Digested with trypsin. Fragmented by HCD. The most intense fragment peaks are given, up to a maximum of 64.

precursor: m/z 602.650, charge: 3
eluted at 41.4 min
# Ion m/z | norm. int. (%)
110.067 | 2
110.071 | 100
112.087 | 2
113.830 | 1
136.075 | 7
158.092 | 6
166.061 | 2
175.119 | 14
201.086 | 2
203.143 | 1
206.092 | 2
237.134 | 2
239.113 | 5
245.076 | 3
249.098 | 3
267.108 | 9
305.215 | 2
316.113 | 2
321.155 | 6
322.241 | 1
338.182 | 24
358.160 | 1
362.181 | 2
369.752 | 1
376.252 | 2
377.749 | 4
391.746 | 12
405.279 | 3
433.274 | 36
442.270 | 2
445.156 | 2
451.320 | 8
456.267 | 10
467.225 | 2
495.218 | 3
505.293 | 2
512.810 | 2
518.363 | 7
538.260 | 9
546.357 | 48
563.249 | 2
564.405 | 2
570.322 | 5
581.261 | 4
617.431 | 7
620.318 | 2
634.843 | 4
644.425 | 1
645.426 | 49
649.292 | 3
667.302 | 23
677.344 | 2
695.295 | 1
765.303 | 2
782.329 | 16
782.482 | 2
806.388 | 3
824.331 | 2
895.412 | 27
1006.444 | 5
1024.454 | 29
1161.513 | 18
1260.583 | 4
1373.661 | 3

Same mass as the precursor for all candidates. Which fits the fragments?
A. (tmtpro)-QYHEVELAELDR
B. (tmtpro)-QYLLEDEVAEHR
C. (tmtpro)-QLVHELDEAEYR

It's C: (tmtpro)-QLVHELDEAEYR. A count of matched b and y ions gives 3 for A, 3 for B and 21 for C.

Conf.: confident, 99%
Explained peaks:
m/z 175.12: y1+
m/z 338.18: y2+
m/z 467.23: y3+
m/z 538.26: y4+
m/z 667.30: y5+
m/z 782.33: y6+
m/z 895.41: y7+
m/z 1024.45: y8+
m/z 1161.51: y9+
m/z 581.26: y9++
m/z 1260.58: y10+
m/z 1373.66: y11+
m/z 433.27: b1+
m/z 546.36: b2+
m/z 645.43: b3+
m/z 782.48: b4+
m/z 391.75: b4++
m/z 456.27: b5++
m/z 512.81: b6++
m/z 570.32: b7++
m/z 634.84: b8++
m/z 158.09: y1-NH3+
m/z 321.16: y2-NH3+
m/z 649.29: y5-H2O+
m/z 765.30: y6-NH3+
m/z 1006.44: y8-H2O+
m/z 405.28: a1+
m/z 518.36: a2+
m/z 617.43: a3+
m/z 201.09: int EA
m/z 237.13: int VH
m/z 239.11: int HE-CO
m/z 245.08: int DE
m/z 249.10: int HE-H2O
m/z 267.11: int HE
m/z 316.11: int DEA
m/z 358.16: int ELD
m/z 445.16: int DEAE
m/z 495.22: int HELD
m/z 110.07: H immonium
m/z 112.09: R-NH3 immonium
m/z 136.08: Y immonium
m/z 305.22: whole tag